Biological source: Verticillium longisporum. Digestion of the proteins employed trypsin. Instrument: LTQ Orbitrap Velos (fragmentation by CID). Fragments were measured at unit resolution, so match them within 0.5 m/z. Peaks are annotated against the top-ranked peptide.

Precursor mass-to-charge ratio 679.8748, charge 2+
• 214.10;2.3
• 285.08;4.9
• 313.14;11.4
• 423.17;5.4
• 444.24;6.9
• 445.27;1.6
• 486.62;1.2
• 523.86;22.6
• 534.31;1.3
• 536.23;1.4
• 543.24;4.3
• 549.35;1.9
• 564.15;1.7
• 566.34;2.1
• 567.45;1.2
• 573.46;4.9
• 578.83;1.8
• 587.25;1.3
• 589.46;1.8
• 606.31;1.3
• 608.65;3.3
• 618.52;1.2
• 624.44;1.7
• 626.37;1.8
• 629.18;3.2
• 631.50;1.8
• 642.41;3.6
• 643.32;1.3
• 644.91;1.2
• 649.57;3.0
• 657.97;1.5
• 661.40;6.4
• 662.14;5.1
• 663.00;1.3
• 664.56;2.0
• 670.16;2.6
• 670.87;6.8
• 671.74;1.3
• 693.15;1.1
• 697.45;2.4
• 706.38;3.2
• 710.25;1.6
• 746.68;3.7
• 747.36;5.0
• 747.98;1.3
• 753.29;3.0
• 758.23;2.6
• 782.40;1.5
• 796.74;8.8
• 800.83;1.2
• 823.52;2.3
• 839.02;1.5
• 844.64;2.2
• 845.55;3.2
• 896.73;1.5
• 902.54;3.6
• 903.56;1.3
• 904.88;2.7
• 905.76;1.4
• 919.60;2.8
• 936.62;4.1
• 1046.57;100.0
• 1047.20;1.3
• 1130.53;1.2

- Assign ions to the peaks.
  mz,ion
423.17,y3 +TFR
649.57,y5 +LL
1046.57,y9
523.86,y9^2
573.46,y10^2 +V
214.10,b3 +AAA
313.14,b4 +V
823.52,b9
936.62,b10 +L
919.60,b10-NH3
285.08,a4
670.87,prec-H2O^2

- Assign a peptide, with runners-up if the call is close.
  AAAVPGNELLTFR (prob. 0.99)

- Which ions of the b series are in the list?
  b3, b4, b9 and b10.